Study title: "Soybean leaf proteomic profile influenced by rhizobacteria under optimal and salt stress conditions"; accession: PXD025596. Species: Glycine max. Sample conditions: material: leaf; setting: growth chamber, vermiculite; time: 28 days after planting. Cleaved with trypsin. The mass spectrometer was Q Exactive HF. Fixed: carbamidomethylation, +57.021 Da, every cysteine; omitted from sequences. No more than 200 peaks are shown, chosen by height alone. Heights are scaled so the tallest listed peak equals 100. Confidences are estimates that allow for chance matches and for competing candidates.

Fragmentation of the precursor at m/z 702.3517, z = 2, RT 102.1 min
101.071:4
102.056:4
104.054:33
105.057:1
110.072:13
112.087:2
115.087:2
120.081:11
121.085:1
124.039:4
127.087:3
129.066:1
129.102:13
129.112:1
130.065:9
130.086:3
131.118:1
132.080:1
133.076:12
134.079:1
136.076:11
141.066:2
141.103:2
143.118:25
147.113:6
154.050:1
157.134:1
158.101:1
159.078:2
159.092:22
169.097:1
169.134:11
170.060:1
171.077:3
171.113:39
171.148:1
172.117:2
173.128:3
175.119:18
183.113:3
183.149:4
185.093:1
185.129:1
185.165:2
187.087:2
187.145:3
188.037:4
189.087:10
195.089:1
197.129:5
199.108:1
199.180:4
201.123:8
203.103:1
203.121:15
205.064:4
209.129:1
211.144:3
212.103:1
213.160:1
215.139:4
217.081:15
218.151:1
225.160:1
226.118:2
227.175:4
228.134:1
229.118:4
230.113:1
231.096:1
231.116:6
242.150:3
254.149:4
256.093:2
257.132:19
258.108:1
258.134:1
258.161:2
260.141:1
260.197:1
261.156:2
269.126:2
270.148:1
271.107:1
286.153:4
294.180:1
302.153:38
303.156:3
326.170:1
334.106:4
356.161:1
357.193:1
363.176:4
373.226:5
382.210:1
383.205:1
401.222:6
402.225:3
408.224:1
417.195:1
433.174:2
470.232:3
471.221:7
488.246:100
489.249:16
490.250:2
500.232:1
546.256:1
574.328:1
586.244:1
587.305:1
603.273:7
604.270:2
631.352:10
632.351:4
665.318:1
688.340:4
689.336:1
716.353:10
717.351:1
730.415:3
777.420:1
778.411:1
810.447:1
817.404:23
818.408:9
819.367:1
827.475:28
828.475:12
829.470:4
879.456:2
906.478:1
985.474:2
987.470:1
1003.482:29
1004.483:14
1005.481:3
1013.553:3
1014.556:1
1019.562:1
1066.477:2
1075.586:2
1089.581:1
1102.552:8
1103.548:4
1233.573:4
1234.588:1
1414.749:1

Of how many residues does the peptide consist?
Number of residues: 12.

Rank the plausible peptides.
AVMVWTLDPSER (prob. 0.99)

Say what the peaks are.
y1 +R 175.12, y4 +PSE 488.25, y5 +D 603.27, y6 +L 716.35, y7 +T 817.40, y8 +W 1003.48, y9 +V 1102.55, b2 +AV 171.11, b3 +M 302.15, b4 +V 401.22, b5 +W 587.31, y2-18 286.15, y4-18 470.23, y4-17 471.22, y5-17 586.24, y8-18 985.47, a2 143.12, a4 373.23, internal-PS 185.09, internal-TL-28 187.15, internal-SE-28 189.09, internal-TL-18 197.13, internal-LD-28 201.12, internal-VM-28 203.12, internal-TL 215.14, internal-SE 217.08, internal-LD 229.12, internal-VM 231.12, internal-LDP 326.17, internal-MVW 417.20, imm. E 102.06, imm. M 104.05, imm. R-17 112.09, imm. R 129.11, imm. W 159.09, imm. M 13C 105.06, b2 13C 172.12, b3 13C 303.16, b4 13C 402.23, y4 13C 489.25, y4 13C2 490.25, y5 13C 604.27, y6 13C 717.35, y7 13C 818.41, y8 13C 1004.48, y8 13C2 1005.48, y9 13C 1103.55

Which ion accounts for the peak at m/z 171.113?
It is b2 at m/z 171.113: the first 2 residues (AV), charge 1+.